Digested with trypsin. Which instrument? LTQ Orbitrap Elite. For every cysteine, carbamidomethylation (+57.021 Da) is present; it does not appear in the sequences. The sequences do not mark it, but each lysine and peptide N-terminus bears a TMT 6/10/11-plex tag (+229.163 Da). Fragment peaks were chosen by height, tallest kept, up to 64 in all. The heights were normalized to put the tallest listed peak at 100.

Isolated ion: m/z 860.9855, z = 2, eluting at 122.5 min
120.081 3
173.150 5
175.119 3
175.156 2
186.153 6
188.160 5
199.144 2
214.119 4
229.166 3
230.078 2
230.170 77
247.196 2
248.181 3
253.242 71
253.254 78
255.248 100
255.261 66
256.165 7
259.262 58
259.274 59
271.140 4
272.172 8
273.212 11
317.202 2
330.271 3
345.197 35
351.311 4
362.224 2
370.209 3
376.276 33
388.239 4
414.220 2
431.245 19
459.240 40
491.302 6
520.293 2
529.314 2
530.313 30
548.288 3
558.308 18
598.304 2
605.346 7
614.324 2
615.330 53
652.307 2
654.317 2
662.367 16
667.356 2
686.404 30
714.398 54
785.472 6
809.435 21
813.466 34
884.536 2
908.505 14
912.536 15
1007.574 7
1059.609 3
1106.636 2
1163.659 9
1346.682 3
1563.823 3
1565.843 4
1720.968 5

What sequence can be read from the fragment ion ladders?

Charge 2+ and m/z 860.9855 put the neutral mass of the precursor at 1719.956 Da.

y series, C-terminal end first, starting from the mass of water plus a proton (19.018):
y1 376.276: +357.258 = K(+229.16)
y2 491.302: +115.026 = D
y3 605.346: +114.044 = N
y4 662.367: +57.021 = G
y5 809.435: +147.068 = F
y6 908.505: +99.070 = V
y7 1007.574: +99.069 = V
y8 1106.636: +99.062 = V
y9 1163.659: +57.023 = G
From the last y ion to the intact peptide (MH+): 557.30 = unidentified residues

The b series is read from the N-terminus and starts from a proton (1.007):
b1 345.197: +344.190 = D with the terminal +229.16
b2 459.240: +114.043 = N
b3 558.308: +99.068 = V
b4 615.330: +57.022 = G
b5 714.398: +99.068 = V
b6 813.466: +99.068 = V
b7 912.536: +99.070 = V
b8 1059.609: +147.073 = F

The peptide assignment is DNVGVVVFGNDK, for which the calculated mass is 1719.956 Da.

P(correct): 0.99
Interpreted peaks:
mz,ion
376.276,y1+ +K
491.302,y2+ +D
605.346,y3+ +N
662.367,y4+ +G
809.435,y5+ +F
908.505,y6+ +V
1007.574,y7+ +V
1106.636,y8+ +V
1163.659,y9+ +G
345.197,b1+ +D
459.240,b2+ +N
558.308,b3+ +V
615.330,b4+ +G
714.398,b5+ +V
813.466,b6+ +V
912.536,b7+ +V
1059.609,b8+ +F
598.304,b4-NH3+
317.202,a1+
431.245,a2+
530.313,a3+
686.404,a5+
785.472,a6+
884.536,a7+
1720.968,precursor+
256.165,VGV internal
271.140,NVG internal
370.209,NVGV internal
120.081,imm. F
230.170,whole tag